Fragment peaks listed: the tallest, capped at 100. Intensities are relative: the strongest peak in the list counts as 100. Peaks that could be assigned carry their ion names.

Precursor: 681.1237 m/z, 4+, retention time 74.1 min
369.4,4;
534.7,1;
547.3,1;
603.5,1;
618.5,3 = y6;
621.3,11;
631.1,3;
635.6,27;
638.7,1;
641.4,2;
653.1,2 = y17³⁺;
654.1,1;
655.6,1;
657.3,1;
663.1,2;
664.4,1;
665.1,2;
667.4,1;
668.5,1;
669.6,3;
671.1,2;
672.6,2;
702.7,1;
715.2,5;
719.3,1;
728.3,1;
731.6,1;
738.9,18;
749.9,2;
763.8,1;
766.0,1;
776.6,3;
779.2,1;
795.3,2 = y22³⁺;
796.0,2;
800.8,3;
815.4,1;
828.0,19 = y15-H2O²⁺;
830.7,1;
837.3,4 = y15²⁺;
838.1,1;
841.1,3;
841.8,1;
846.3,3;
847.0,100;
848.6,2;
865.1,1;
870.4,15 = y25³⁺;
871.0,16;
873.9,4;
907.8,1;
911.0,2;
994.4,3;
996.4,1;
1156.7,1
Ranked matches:
1. IAGPGLAANHFFQIKPEQALAALESK | confident
Formula: C125H197N33O35
Calculated monoisotopic mass: 2720.4650 Da
Mass error: +0.3 ppm
Explained intensity: 15%
Backbone bonds with an ion: 5 of 25
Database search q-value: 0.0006
Measured neutral mass: 2720.466 Da

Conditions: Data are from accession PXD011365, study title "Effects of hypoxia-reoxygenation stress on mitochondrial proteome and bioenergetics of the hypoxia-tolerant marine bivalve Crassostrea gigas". The sample was prepared from Magallana gigas. Conditions of this sample: material: gill mitochondria. Cleavage enzyme: trypsin. Fragmented by CID. Fragment tolerance: 0.5 m/z.